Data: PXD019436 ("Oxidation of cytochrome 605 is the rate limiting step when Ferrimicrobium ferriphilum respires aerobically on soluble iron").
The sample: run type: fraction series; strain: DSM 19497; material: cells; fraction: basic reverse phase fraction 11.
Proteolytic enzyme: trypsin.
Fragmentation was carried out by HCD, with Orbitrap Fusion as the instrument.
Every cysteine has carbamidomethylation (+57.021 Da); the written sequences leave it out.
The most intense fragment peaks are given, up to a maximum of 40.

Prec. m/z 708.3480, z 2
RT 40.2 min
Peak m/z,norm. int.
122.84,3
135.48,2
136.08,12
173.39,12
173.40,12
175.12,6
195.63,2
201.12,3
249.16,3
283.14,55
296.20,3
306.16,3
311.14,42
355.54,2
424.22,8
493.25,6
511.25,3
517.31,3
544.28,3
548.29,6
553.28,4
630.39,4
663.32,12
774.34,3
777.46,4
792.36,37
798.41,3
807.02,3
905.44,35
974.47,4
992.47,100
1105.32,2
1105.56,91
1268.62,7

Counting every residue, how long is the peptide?
It contains 11 residues.

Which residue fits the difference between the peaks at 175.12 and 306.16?
The gap is 131.04, which matches methionine (M), residue mass 131.04.

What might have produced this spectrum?
1. FYLSLEDELMR - 0.99

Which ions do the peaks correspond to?
* 992.47 = y8
* 1105.56 = y9
* 283.14 = a2
* 311.14 = b2
* 792.36 = y6
* 905.44 = y7
* 136.08 = imm. Y
* 663.32 = y5
* 424.22 = b3
* 1268.62 = y10
* 493.25 = b4-H2O
* 548.29 = y4
* 175.12 = y1
* 553.28 = y9(2+)
* 974.47 = y8-H2O
* 511.25 = b4
* 201.12 = internal-LS
* 774.34 = y6-H2O
* 544.28 = y9-H2O(2+)
* 306.16 = y2